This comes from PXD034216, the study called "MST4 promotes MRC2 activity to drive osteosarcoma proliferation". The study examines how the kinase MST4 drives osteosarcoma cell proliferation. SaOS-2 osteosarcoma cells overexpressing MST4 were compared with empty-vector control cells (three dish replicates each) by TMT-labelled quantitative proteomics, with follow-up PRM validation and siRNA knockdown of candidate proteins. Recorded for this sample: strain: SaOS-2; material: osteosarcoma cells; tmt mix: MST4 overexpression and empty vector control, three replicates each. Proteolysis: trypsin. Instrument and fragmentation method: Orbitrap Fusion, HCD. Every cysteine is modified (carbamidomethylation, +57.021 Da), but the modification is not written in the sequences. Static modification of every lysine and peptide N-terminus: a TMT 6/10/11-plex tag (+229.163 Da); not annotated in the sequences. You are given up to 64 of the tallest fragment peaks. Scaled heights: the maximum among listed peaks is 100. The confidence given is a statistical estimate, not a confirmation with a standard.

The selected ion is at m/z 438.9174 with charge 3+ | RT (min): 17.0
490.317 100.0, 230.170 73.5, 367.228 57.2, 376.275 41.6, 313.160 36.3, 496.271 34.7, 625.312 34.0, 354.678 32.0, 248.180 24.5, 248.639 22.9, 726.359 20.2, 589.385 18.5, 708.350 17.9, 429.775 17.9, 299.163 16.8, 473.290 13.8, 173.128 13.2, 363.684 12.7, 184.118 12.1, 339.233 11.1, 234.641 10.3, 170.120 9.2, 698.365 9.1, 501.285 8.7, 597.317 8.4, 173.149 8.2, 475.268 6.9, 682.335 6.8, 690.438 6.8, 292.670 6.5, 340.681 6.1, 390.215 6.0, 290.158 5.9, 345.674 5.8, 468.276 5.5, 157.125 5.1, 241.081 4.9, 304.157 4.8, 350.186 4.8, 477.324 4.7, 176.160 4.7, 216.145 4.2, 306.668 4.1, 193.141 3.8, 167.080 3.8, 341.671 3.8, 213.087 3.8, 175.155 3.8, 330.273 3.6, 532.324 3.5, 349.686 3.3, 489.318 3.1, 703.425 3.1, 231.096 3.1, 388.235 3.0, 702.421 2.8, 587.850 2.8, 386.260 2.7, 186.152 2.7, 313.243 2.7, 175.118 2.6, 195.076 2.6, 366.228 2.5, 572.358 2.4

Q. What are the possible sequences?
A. HEETVNK - high, 99%

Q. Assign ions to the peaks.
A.
y1 +K: 376.275
y2 +N: 490.317
y3 +V: 589.385
y4 +T: 690.438
b1 +H: 367.228
b1++: 184.118
b2 +E: 496.271
b2++: 248.639
b3 +E: 625.312
b3++: 313.160
b4 +T: 726.359
b4++: 363.684
y2-NH3: 473.290
y3-NH3: 572.358
b3-H2O++: 304.157
b4-H2O: 708.350
b4-H2O++: 354.678
a1: 339.233
a2: 468.276
a3: 597.317
a4: 698.365
int ET-H2O: 213.087
int ET: 231.096
intact tag: 230.170

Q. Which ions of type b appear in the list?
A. b1, b2, b3 and b4.

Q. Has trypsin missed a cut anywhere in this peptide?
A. No.